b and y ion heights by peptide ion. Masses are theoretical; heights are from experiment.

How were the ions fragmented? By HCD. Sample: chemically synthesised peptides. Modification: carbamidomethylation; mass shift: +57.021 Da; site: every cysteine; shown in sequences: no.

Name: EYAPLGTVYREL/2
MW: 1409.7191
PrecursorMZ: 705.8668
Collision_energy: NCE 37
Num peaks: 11
293.113 21 b2
364.150 2 b3
417.246 6 y3
524.295 8 y9(2+)
580.309 15 y4
679.377 14 y5
780.425 14 y6
837.446 100 y7
950.531 42 y8
1047.583 78 y9
1118.620 17 y10

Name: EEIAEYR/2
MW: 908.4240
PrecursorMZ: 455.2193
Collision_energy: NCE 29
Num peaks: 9
175.119 10 y1
259.092 17 b2
269.635 2 y4(2+)
326.177 11 y5(2+)
338.182 49 y2
467.225 35 y3
538.262 100 y4
651.346 46 y5
780.389 3 y6

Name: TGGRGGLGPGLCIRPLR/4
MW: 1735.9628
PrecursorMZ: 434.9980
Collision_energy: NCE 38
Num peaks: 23
159.076 6 b2
175.119 37 y1
271.182 2 y4(2+)
288.203 2 y2
327.724 5 y5(2+)
361.215 15 y9(3+)
372.199 3 b4
385.256 25 y3
407.739 8 y6(2+)
429.220 2 b5
464.281 13 y7(2+)
486.242 16 b6
492.792 100 y8(2+)
507.965 2 y14(3+)
526.972 12 y15(3+)
541.319 46 y9(2+)
545.979 66 y16(3+)
569.829 38 y10(2+)
599.326 6 b7
654.882 4 y12(2+)
656.347 18 b8
683.393 16 y13(2+)
814.472 2 y6

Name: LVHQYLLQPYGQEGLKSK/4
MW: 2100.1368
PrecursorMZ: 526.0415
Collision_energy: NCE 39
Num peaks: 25
147.113 30 y1
159.113 3 y4(3+)
213.160 5 b2
234.145 42 y2
266.676 4 y5(2+)
350.219 33 b3
362.240 29 y3
369.533 10 y10(3+)
377.716 5 b6(2+)
423.738 11 y8(2+)
475.324 8 y4
478.277 55 b4
505.269 21 y9(2+)
532.345 38 y5
553.796 63 y10(2+)
623.340 4 b16(3+)
641.341 100 b5
656.856 5 b11(2+)
661.388 32 y6
754.425 90 b6
789.446 4 y7
846.468 70 y8
867.509 15 b7
1009.531 43 y9
1106.584 6 y10

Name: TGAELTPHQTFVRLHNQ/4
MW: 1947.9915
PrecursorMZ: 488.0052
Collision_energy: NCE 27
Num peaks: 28
147.076 53 y1
159.076 73 b2
230.114 17 b3
261.119 17 y2
359.156 8 b4
398.178 3 y3
427.227 13 y10(3+)
457.254 3 y7(2+)
459.578 34 y11(3+)
472.240 13 b5
493.260 12 y12(3+)
507.778 3 y8(2+)
530.955 16 y13(3+)
571.807 10 y9(2+)
573.969 29 y14(3+)
597.648 47 y15(3+)
601.648 6 b16(3+)
616.655 56 y16(3+)
640.336 34 y10(2+)
667.363 4 y5
688.863 100 y11(2+)
739.387 38 y12(2+)
766.432 6 y6
795.929 23 y13(2+)
860.450 12 y14(2+)
913.500 3 y7
1014.548 4 y8
1142.607 4 y9

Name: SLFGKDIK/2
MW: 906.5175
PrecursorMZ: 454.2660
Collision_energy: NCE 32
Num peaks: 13
147.113 31 y1
201.123 30 b2
260.197 59 y2
348.192 3 b3
354.208 15 y6(2+)
375.224 13 y3
410.750 4 y7(2+)
503.319 6 y4
533.308 13 b5
560.340 43 y5
648.335 28 b6
707.409 100 y6
820.493 2 y7

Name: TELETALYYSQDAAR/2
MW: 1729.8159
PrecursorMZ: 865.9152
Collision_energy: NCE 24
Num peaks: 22
175.119 9 y1
231.098 36 b2
246.156 6 y2
317.193 7 y3
344.182 23 b3
432.220 9 y4
473.224 17 b4
560.279 12 y5
574.272 10 b5
645.309 29 b6
647.311 44 y6
750.870 5 y13(2+)
758.393 24 b7
810.374 86 y7
921.456 13 b8
973.437 100 y8
1084.520 7 b9
1086.521 71 y9
1157.559 38 y10
1258.606 34 y11
1387.649 15 y12
1500.733 6 y13

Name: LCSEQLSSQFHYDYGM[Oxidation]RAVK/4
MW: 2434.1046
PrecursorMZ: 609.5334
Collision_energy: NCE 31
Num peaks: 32
147.113 12 y1
274.122 53 b2
361.154 6 b3
419.201 2 y10(3+)
420.723 24 y7(2+)
478.237 2 y8(2+)
490.197 3 b4
539.921 5 y13(3+)
559.769 9 y9(2+)
568.931 12 y14(3+)
606.626 7 y15(3+)
618.255 16 b5
628.298 22 y10(2+)
649.312 3 y16(3+)
677.376 4 y6
701.832 20 y11(2+)
721.337 2 y18(3+)
731.339 2 b6
763.674 3 b19(3+)
765.862 12 y12(2+)
774.681 6 y19(3+)
809.378 45 y13(2+)
840.440 16 y7
852.894 100 y14(2+)
909.436 58 y15(2+)
955.467 11 y8
973.465 22 y16(2+)
1037.986 7 y17(2+)
1081.502 2 y18(2+)
1118.530 10 y9
1255.589 2 y10
1402.657 1 y11

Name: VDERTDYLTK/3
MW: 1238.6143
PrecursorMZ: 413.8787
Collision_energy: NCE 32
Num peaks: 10
147.113 86 y1
215.103 8 b2
248.160 100 y2
361.245 12 y3
448.745 10 y7(2+)
513.267 66 y8(2+)
524.308 18 y4
570.780 93 y9(2+)
716.321 12 b6
740.383 7 y6

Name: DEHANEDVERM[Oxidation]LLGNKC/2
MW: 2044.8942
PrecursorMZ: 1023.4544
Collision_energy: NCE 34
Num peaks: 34
179.048 9 y1
245.077 2 b2
307.143 29 y2
382.136 100 b3
421.186 7 y3
453.173 41 b4
478.208 27 y4
567.216 22 b5
591.292 11 y5
598.252 2 b10(2+)
671.770 7 b11(2+)
696.258 12 b6
704.376 3 y6
728.312 7 b12(2+)
784.854 2 b13(2+)
811.285 18 b7
813.365 3 b14(2+)
832.890 3 y14(2+)
870.386 3 b15(2+)
901.420 7 y15(2+)
910.354 5 b8
934.434 8 b16(2+)
965.941 3 y16(2+)
1007.513 3 y8
1039.396 4 b9
1136.555 3 y9
1195.497 6 b10
1235.624 5 y10
1350.650 3 y11
1455.617 2 b12
1479.693 2 y12
1568.701 4 b13
1593.736 6 y13
1664.773 4 y14

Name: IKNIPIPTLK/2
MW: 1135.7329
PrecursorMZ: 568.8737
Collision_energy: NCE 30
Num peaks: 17
147.113 8 y1
242.186 34 b2
260.197 5 y2
356.229 28 b3
361.245 1 y3
458.297 52 y4
469.313 16 b4
512.332 31 y9(2+)
566.366 3 b5
571.381 2 y5
668.434 100 y6
679.450 4 b6
781.518 16 y7
877.551 3 b8
895.561 61 y8
990.635 1 b9
1023.656 2 y9

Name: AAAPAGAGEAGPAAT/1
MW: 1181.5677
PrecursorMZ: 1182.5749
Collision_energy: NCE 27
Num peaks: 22
214.119 2 b3
311.171 3 b4
359.193 18 y4
382.208 5 b5
416.214 13 y5
439.230 14 b6
487.251 13 y6
510.267 27 b7
567.289 12 b8
616.294 6 y7
673.315 21 y8
696.331 61 b9
744.352 8 y9
767.368 73 b10
801.374 22 y10
824.390 59 b11
872.411 3 y11
921.442 12 b12
969.464 100 y12
992.480 27 b13
1040.501 27 y13
1063.517 46 b14

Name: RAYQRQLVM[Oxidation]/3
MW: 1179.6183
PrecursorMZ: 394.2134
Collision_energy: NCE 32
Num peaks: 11
166.053 78 y1
228.146 9 b2
265.122 6 y2
338.188 66 b5(2+)
391.209 9 b3
402.217 100 b6(2+)
458.759 58 b7(2+)
508.293 15 b8(2+)
519.267 9 b4
675.369 7 b5
916.511 5 b7

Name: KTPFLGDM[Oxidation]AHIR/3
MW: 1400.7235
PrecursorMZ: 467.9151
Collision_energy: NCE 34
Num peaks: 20
175.119 56 y1
230.150 37 b2
248.653 7 y4(2+)
288.203 44 y2
322.171 15 y5(2+)
379.684 11 y6(2+)
408.195 48 y7(2+)
425.262 41 y3
464.737 74 y8(2+)
474.271 7 b4
496.299 37 y4
538.271 41 y9(2+)
586.798 89 y10(2+)
637.322 11 y11(2+)
643.334 26 y5
758.361 15 y6
759.404 7 b7
815.383 100 y7
928.467 63 y8
1075.535 26 y9